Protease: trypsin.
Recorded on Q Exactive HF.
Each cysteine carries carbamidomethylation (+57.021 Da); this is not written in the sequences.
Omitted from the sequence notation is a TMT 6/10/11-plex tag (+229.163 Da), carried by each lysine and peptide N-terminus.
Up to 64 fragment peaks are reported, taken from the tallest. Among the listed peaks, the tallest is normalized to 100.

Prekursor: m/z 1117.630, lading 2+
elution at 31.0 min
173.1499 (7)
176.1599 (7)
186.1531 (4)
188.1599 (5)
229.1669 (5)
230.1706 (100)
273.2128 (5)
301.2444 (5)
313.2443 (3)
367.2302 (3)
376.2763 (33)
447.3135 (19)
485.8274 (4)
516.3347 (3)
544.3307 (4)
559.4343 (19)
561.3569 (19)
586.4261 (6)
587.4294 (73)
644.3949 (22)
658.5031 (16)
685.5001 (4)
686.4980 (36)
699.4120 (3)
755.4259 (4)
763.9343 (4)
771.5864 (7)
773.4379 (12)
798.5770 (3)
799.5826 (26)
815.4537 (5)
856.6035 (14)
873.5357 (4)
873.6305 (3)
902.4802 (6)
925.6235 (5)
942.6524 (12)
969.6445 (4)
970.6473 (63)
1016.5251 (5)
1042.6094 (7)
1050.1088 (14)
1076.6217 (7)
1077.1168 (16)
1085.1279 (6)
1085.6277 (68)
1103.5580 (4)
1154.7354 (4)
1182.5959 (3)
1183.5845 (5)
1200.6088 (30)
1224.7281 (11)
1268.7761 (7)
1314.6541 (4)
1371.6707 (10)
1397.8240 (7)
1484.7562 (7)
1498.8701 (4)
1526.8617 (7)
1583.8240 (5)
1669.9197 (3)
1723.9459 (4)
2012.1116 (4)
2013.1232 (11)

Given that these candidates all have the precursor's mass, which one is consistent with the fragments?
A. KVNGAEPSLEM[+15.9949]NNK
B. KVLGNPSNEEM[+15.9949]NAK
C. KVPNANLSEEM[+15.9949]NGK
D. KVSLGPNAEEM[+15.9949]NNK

Answer B: KVLGNPSNEEM[+15.9949]NAK. The counts of b and y ions that match are 3 for A, 14 for B, 3 for C and 4 for D.

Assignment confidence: 99%
Assigned peaks:
230.1706,cleaved tag
376.2763,y1
447.3135,y2
544.3307,y3-NH3
559.4343,a1
561.3569,y3
587.4294,b1
644.3949,y4-CH4SO
658.5031,a2
686.4980,b2
699.4120,b9 2+
755.4259,b10-NH3 2+
763.9343,b10 2+
771.5864,a3
773.4379,y5-CH4SO
799.5826,b3
856.6035,b4
902.4802,y6-CH4SO
942.6524,a5
970.6473,b5
1016.5251,y7-CH4SO
1085.6277,precursor-CH4SO 2+
1103.5580,y8-CH4SO
1154.7354,b7
1200.6088,y9-CH4SO
1268.7761,b8
1314.6541,y10-CH4SO
1371.6707,y11-CH4SO
1397.8240,b9
1484.7562,y12-CH4SO
1498.8701,a10
1526.8617,b10
1583.8240,y13-CH4SO
1723.9459,b12-CH4SO